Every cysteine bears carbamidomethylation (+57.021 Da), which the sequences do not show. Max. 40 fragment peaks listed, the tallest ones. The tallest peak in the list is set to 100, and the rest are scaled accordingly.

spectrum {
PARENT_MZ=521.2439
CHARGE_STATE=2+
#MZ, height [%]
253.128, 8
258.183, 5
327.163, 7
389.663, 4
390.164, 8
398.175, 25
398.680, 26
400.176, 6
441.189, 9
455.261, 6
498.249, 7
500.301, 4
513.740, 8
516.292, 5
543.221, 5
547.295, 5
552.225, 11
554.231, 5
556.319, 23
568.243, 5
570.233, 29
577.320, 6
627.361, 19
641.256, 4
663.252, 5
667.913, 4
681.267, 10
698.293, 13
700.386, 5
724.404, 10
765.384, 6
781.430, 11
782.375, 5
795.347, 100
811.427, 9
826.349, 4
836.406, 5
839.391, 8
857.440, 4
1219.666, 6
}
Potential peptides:
- FVPQEMGPH | 0.99
Mods: none
Calculated mass: 1040.4750 Da
Error: -1.6 ppm
Species: Homo sapiens
Neutral mass: 1040.473 Da
Order not fixed by the main ion series: F1-V2, M6-G7, P8-H9
Marked peaks: 795.35 -> y7, 570.23 -> y5, 398.18 -> y7 2+, 698.29 -> y6, 552.23 -> y5-H2O, 681.27 -> y6-NH3, 441.19 -> y4, 253.13 -> y2, 543.22 -> internal PQEMG, 389.66 -> y7-NH3 2+

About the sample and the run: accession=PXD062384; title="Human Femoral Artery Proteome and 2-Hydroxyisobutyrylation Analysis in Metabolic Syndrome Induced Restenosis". Species: Homo sapiens. Protease used: trypsin. Spectrometer: timsTOF Pro. Where isotope peaks gave a fragment's charge, it was converted to its singly charged m/z.